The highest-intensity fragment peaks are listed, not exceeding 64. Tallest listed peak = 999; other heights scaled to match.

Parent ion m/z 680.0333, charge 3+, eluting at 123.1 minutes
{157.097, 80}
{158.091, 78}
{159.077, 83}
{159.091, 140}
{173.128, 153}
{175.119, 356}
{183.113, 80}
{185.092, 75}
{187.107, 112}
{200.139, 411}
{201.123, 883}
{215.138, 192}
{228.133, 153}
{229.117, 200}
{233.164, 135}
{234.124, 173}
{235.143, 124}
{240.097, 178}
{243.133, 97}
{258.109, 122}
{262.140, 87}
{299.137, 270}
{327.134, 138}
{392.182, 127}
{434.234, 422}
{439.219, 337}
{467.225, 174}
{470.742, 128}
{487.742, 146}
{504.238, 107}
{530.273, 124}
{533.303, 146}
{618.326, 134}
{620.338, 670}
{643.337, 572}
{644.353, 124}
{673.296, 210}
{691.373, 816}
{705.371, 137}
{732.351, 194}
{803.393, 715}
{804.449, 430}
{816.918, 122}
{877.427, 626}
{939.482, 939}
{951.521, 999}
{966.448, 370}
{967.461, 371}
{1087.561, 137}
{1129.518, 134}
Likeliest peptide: NIAQHAQNPLFIASVSATR
How sure: 99%
Other candidates: n/a
Modifications: none
Chemical formula: C89H144N28O27
Monoisotopic mass: 2037.0756 Da
Error: +1.2 ppm
From protein: NADH-quinone oxidoreductase subunit G (nuoG, Q9I0J6)
Organism: Pseudomonas aeruginosa
Precursor neutral mass: 2037.078 Da
Order not shown by the fragments: N1-I2, A3-N8, S16-T18
Labelled peaks:
{157.097, 80} unassigned
{158.091, 78} y1-NH3+
{159.077, 83} int AS
{159.091, 140} unassigned
{173.128, 153} unassigned
{175.119, 356} y1+
{183.113, 80} unassigned
{185.092, 75} unassigned
{187.107, 112} int SV
{200.139, 411} a2+
{201.123, 883} unassigned
{215.138, 192} unassigned
{228.133, 153} b2+
{229.117, 200} unassigned
{233.164, 135} unassigned
{234.124, 173} unassigned
{235.143, 124} unassigned
{240.097, 178} unassigned
{243.133, 97} unassigned
{258.109, 122} unassigned
{262.140, 87} unassigned
{299.137, 270} unassigned
{327.134, 138} unassigned
{392.182, 127} unassigned
{434.234, 422} y4+
{439.219, 337} b8++
{467.225, 174} unassigned
{470.742, 128} unassigned
{487.742, 146} b9++
{504.238, 107} unassigned
{530.273, 124} unassigned
{533.303, 146} y5+
{618.326, 134} unassigned
{620.338, 670} y6+
{643.337, 572} unassigned
{644.353, 124} unassigned
{673.296, 210} unassigned
{691.373, 816} y7+
{705.371, 137} unassigned
{732.351, 194} unassigned
{803.393, 715} unassigned
{804.449, 430} y8+
{816.918, 122} unassigned
{877.427, 626} b8+
{939.482, 939} unassigned
{951.521, 999} y9+
{966.448, 370} unassigned
{967.461, 371} unassigned
{1087.561, 137} b10+
{1129.518, 134} unassigned
Likely also present: DIYYALDEAER (2+), giving b2+ (229.117) | b3+ (392.182) | y4+ (504.238) | y6+ (732.351) | y7+ (803.393) | y8+ (966.448) | y9+ (1129.518)

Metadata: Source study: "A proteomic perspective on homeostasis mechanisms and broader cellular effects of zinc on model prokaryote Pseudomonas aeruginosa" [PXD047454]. The biological material was derived from Pseudomonas aeruginosa PAO1. Sample conditions: material: cells; medium: M9 minimal medium; time: 16 h (mid-log phase). enzyme=trypsin. Recorded on Q Exactive.